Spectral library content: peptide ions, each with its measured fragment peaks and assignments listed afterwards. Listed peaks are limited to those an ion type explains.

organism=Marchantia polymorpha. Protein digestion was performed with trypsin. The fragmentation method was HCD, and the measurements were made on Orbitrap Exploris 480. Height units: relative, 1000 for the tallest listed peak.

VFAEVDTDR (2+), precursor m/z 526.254
Mz:120.081 | rel:878 | assignment:Imm-F
Mz:175.119 | rel:250 | assignment:y1
Mz:219.149 | rel:627 | assignment:a2
Mz:247.144 | rel:275 | assignment:b2
Mz:318.181 | rel:63 | assignment:b3
Mz:391.193 | rel:190 | assignment:y3
Mz:506.220 | rel:160 | assignment:y4
Mz:605.287 | rel:270 | assignment:y5
Mz:734.330 | rel:293 | assignment:y6
Mz:805.367 | rel:1000 | assignment:y7
Mz:952.436 | rel:190 | assignment:y8
Chance of being right: 99%

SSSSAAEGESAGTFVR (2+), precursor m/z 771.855
Mz:129.066 | rel:43 | assignment:internal-AG
Mz:143.081 | rel:32 | assignment:internal-AA
Mz:147.076 | rel:87 | assignment:a2
Mz:157.061 | rel:112 | assignment:b2-18
Mz:159.076 | rel:64 | assignment:internal-SA
Mz:175.071 | rel:167 | assignment:b2
Mz:175.119 | rel:138 | assignment:y1
Mz:183.076 | rel:25 | assignment:internal-AE-18
Mz:201.087 | rel:74 | assignment:internal-AE
Mz:228.098 | rel:165 | assignment:internal-SSA-18
Mz:230.114 | rel:42 | assignment:internal-SAA
Mz:244.092 | rel:172 | assignment:b3-18
Mz:246.108 | rel:68 | assignment:internal-SSA
Mz:262.103 | rel:30 | assignment:b3
Mz:270.108 | rel:52 | assignment:internal-ESA-18
Mz:272.123 | rel:29 | assignment:internal-AAE
Mz:274.186 | rel:30 | assignment:y2
Mz:288.118 | rel:41 | assignment:internal-ESA
Mz:317.145 | rel:53 | assignment:internal-SSAA
Mz:331.124 | rel:120 | assignment:b4-18
Mz:359.154 | rel:35 | assignment:internal-SAAE
Mz:402.161 | rel:119 | assignment:b5-18
Mz:420.174 | rel:43 | assignment:b5
Mz:421.255 | rel:54 | assignment:y3
Mz:473.198 | rel:54 | assignment:b6-18
Mz:491.209 | rel:30 | assignment:b6
Mz:522.302 | rel:35 | assignment:y4
Mz:579.324 | rel:168 | assignment:y5
Mz:650.360 | rel:130 | assignment:y6
Mz:737.393 | rel:418 | assignment:y7
Mz:866.435 | rel:149 | assignment:y8
Mz:905.445 | rel:42 | assignment:y9-18
Mz:923.457 | rel:1000 | assignment:y9
Mz:1034.488 | rel:101 | assignment:y10-18
Mz:1052.499 | rel:734 | assignment:y10
Mz:1105.526 | rel:41 | assignment:y11-18
Mz:1123.536 | rel:813 | assignment:y11
Mz:1194.572 | rel:259 | assignment:y12
Mz:1281.606 | rel:118 | assignment:y13
Mz:1368.637 | rel:54 | assignment:y14
Chance of being right: 99%

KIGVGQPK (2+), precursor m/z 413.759
Mz:129.102 | rel:1000 | assignment:y1-18
Mz:130.086 | rel:38 | assignment:y1-17
Mz:147.112 | rel:64 | assignment:y1
Mz:157.097 | rel:90 | assignment:internal-GV
Mz:171.112 | rel:15 | assignment:internal-IG
Mz:186.087 | rel:40 | assignment:internal-GQ
Mz:214.191 | rel:42 | assignment:a2
Mz:224.176 | rel:54 | assignment:b2-18
Mz:225.159 | rel:42 | assignment:b2-17
Mz:226.154 | rel:98 | assignment:y2-18
Mz:242.186 | rel:52 | assignment:b2
Mz:244.165 | rel:526 | assignment:y2
Mz:327.202 | rel:18 | assignment:internal-IGVG
Mz:342.176 | rel:79 | assignment:internal-GVGQ
Mz:354.214 | rel:23 | assignment:y3-18
Mz:355.197 | rel:33 | assignment:y3-17
Mz:372.227 | rel:17 | assignment:y3
Mz:405.246 | rel:58 | assignment:p-17^2
Mz:429.245 | rel:85 | assignment:y4
Mz:455.298 | rel:14 | assignment:b5
Mz:528.313 | rel:25 | assignment:y5
Mz:566.329 | rel:23 | assignment:b6-17
Mz:568.310 | rel:31 | assignment:y6-17
Mz:583.354 | rel:35 | assignment:b6
Mz:585.334 | rel:652 | assignment:y6
Mz:681.393 | rel:27 | assignment:y7-17
Mz:698.418 | rel:345 | assignment:y7
Chance of being right: 99%

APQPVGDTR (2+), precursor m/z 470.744
Mz:141.102 | rel:193 | assignment:a2
Mz:158.092 | rel:20 | assignment:y1-17
Mz:169.097 | rel:155 | assignment:b2
Mz:169.133 | rel:35 | assignment:internal-PV-28
Mz:175.119 | rel:75 | assignment:y1
Mz:197.128 | rel:15 | assignment:internal-PV
Mz:198.123 | rel:75 | assignment:internal-PQ-28
Mz:226.118 | rel:220 | assignment:internal-PQ
Mz:259.140 | rel:17 | assignment:y2-17
Mz:276.166 | rel:548 | assignment:y2
Mz:279.144 | rel:43 | assignment:b3-18
Mz:297.155 | rel:44 | assignment:b3
Mz:322.671 | rel:69 | assignment:y6^2
Mz:369.176 | rel:47 | assignment:internal-PVGD
Mz:377.695 | rel:90 | assignment:y7-18^2
Mz:426.713 | rel:29 | assignment:y8-17^2
Mz:430.203 | rel:13 | assignment:y4-18
Mz:435.226 | rel:27 | assignment:y8^2
Mz:448.213 | rel:99 | assignment:y4
Mz:547.281 | rel:78 | assignment:y5
Mz:594.291 | rel:12 | assignment:internal-PQPVGD
Mz:626.325 | rel:34 | assignment:y6-18
Mz:627.308 | rel:45 | assignment:y6-17
Mz:644.335 | rel:1000 | assignment:y6
Mz:754.385 | rel:31 | assignment:y7-18
Mz:755.367 | rel:104 | assignment:y7-17
Mz:772.393 | rel:121 | assignment:y7
Mz:869.447 | rel:14 | assignment:y8
Chance of being right: 99%

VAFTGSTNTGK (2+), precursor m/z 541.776
Mz:120.081 | rel:1000 | assignment:Imm-F
Mz:129.102 | rel:115 | assignment:y1-18
Mz:130.086 | rel:40 | assignment:y1-17
Mz:143.118 | rel:485 | assignment:a2
Mz:147.112 | rel:54 | assignment:y1
Mz:159.076 | rel:26 | assignment:internal-TG
Mz:171.113 | rel:464 | assignment:b2
Mz:191.117 | rel:76 | assignment:internal-AF-28
Mz:204.134 | rel:62 | assignment:y2
Mz:216.098 | rel:41 | assignment:internal-TN
Mz:219.114 | rel:64 | assignment:internal-AF
Mz:221.128 | rel:202 | assignment:internal-FT-28
Mz:231.112 | rel:42 | assignment:internal-FT-18
Mz:249.123 | rel:130 | assignment:internal-FT
Mz:305.182 | rel:91 | assignment:y3
Mz:318.181 | rel:41 | assignment:b3
Mz:320.160 | rel:25 | assignment:internal-AFT
Mz:374.185 | rel:40 | assignment:y8-18^2
Mz:402.199 | rel:41 | assignment:y4-17
Mz:419.224 | rel:119 | assignment:b4
Mz:447.720 | rel:76 | assignment:y9-18^2
Mz:483.236 | rel:60 | assignment:y10-18^2
Mz:520.271 | rel:101 | assignment:y5
Mz:607.302 | rel:110 | assignment:y6
Mz:646.311 | rel:55 | assignment:b7-18
Mz:664.325 | rel:650 | assignment:b7
Mz:747.364 | rel:64 | assignment:y8-18
Mz:765.372 | rel:612 | assignment:y8
Mz:894.429 | rel:92 | assignment:y9-18
Mz:912.440 | rel:365 | assignment:y9
Mz:965.468 | rel:35 | assignment:y10-18
Mz:983.477 | rel:174 | assignment:y10
Chance of being right: 99%

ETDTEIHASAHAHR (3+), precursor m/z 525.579
Mz:175.119 | rel:347 | assignment:y1
Mz:181.108 | rel:110 | assignment:internal-HA-28
Mz:189.087 | rel:146 | assignment:internal-TD-28
Mz:199.071 | rel:156 | assignment:internal-TD-18
Mz:203.102 | rel:258 | assignment:a2
Mz:209.103 | rel:285 | assignment:internal-HA
Mz:213.087 | rel:212 | assignment:b2-18
Mz:217.082 | rel:156 | assignment:internal-TD
Mz:231.097 | rel:193 | assignment:b2
Mz:251.149 | rel:128 | assignment:internal-IH
Mz:260.640 | rel:195 | assignment:y4^2
Mz:312.177 | rel:207 | assignment:y2
Mz:328.114 | rel:174 | assignment:b3-18
Mz:346.123 | rel:134 | assignment:b3
Mz:375.193 | rel:257 | assignment:y7^2
Mz:380.192 | rel:92 | assignment:internal-EIH
Mz:383.214 | rel:432 | assignment:y3
Mz:410.542 | rel:75 | assignment:y11^3
Mz:429.161 | rel:130 | assignment:b4-18
Mz:434.717 | rel:104 | assignment:y8-18^2
Mz:443.722 | rel:960 | assignment:y8^2
Mz:500.265 | rel:416 | assignment:y9^2
Mz:520.273 | rel:189 | assignment:y4
Mz:555.780 | rel:151 | assignment:y10-18^2
Mz:564.786 | rel:197 | assignment:y10^2
Mz:591.312 | rel:181 | assignment:y5
Mz:615.308 | rel:322 | assignment:y11^2
Mz:663.818 | rel:102 | assignment:y12-18^2
Mz:664.316 | rel:113 | assignment:y12-18^2+i
Mz:672.823 | rel:255 | assignment:y12^2
Mz:678.341 | rel:639 | assignment:y6
Mz:732.357 | rel:73 | assignment:y7-17
Mz:749.379 | rel:1000 | assignment:y7
Mz:886.434 | rel:413 | assignment:y8
Chance of being right: 99%